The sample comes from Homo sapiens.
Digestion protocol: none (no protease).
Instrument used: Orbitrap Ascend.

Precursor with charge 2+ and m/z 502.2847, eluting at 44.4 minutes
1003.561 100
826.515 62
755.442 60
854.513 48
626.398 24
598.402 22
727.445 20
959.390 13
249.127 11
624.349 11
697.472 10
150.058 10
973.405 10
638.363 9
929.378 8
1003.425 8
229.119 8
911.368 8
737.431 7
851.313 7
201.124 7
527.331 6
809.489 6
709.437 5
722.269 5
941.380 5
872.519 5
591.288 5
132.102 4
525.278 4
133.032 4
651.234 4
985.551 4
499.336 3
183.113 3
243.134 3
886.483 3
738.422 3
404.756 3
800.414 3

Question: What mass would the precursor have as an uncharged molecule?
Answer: Subtract 1.00728 from the m/z and multiply the result by 2: 1002.555 Da.

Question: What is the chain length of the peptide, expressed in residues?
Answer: Number of residues: 8.

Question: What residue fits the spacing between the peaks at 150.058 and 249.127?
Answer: Gap of 99.069 observed, consistent with residue mass 99.068 for valine (V).

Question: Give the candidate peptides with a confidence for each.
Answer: {"REKIVEVM": "near certain"}

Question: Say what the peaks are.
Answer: y1 = 150.058 | y2 = 249.127 | a4 = 499.336 | b4 = 527.331 | a5 = 598.402 | b5 = 626.398 | a6 = 727.445 | b6-H2O = 737.431 | b6-NH3 = 738.422 | b6 = 755.442 | a7 = 826.515 | b7 = 854.513 | p = 1003.561

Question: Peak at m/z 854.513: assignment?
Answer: The ion b7 gives the peak at m/z 854.513; it corresponds to the first 7 residues (REKIVEV), charge 1+.

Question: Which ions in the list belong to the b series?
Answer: b4, b5, b6 and b7.

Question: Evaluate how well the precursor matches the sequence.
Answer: The m/z calculates to 502.2839, so the error is +1.6 ppm.

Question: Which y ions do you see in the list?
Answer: y1 and y2.